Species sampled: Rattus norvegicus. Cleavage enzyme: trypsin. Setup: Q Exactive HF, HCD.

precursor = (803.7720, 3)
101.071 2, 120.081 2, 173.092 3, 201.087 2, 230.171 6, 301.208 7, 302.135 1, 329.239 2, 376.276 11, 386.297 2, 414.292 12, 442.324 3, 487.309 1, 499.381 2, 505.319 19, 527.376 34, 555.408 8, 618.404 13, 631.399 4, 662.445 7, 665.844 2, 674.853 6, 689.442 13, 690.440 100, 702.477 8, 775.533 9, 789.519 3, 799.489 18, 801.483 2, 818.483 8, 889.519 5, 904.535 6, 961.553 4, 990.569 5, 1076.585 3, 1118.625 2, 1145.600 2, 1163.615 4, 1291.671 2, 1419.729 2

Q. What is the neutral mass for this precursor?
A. It is 2408.294 Da, since (m/z − 1.00728) × 3 gives that value.

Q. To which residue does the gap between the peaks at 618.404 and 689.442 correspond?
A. With a residue mass of 71.037, alanine (A) matches the gap of 71.038.

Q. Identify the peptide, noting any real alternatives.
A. (tmt)-VLLFSDGN(deam)SQGATAEAIEK(tmt)
Match confidence: firm, 99%
Also possible: none close

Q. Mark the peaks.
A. imm. Q 101.071 | imm. F 120.081 | cleaved tag 230.171 | internal TAE 302.135 | b1 329.239 | y1 376.276 | b2 442.324 | y2-H2O 487.309 | y2 505.319 | b3 555.408 | y3 618.404 | y4 689.442 | b4 702.477 | y5 818.483 | y6 889.519 | b6 904.535 | b7 961.553 | y7 990.569 | b8 1076.585 | y9 1118.625 | b9-H2O 1145.600 | b9 1163.615 | b10 1291.671 | b12 1419.729

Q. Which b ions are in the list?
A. b1, b2, b3, b4, b6, b7, b8, b9, b10 and b12.

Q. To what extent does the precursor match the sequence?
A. That is an error of +4.2 ppm, since the calculated m/z is 803.7686.